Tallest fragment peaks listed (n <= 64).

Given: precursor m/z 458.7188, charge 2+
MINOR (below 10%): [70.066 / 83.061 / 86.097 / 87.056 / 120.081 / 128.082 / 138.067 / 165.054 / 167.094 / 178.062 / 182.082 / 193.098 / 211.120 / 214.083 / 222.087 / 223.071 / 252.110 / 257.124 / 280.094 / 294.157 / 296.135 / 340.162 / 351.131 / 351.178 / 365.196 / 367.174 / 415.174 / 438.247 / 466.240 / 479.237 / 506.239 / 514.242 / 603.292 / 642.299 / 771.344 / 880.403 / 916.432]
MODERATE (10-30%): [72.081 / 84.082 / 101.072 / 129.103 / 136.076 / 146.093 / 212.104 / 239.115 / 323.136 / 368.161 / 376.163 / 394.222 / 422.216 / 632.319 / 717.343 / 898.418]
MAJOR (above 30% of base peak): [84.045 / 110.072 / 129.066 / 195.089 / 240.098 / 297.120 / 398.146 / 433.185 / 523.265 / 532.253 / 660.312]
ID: QQGAVGHGY
ID confidence: very high
Alternatives: -
Formula: C39H57N13O13
Theoretical neutral mass: 915.4199 Da
Matched intensity: 67%
Backbone bonds with an ion: 6 of 8
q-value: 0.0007
From protein: Angiomotin-like protein 1 (AMOTL1, Q8IY63)
Location: 210-218
Observed mass: 915.423 Da
Identified fragments:
ion	m/z
Imm-V	72.08
Imm-Q-17	84.05
a1	101.07
Imm-H	110.07
GA internal	129.07
Imm-Y	136.08
GH-28 internal	167.09
y1	182.08
GH internal	195.09
b2-18	239.12
b2-17	240.10
GHG internal	252.11
b2	257.12
VGH internal	294.16
b3-18	296.14
b3-17	297.12
VGHG internal	351.18
AVGH internal	365.20
b4-18	367.17
b4-17	368.16
y3	376.16
y4-18	415.17
y4	433.19
b5-18	466.24
b6-18	523.27
y5	532.25
y6	603.29
y7	660.31
b8-18	717.34
y8-17	771.34
prec	916.43

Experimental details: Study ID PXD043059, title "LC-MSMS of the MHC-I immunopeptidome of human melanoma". The origin of the sample is Homo sapiens. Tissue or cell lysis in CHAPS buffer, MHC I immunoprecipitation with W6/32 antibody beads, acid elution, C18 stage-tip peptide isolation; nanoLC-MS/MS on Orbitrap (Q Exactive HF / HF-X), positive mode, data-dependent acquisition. Recorded for this sample: extract: MHC class I immunoprecipitated peptides. No protease step here; the peptides were measured undigested.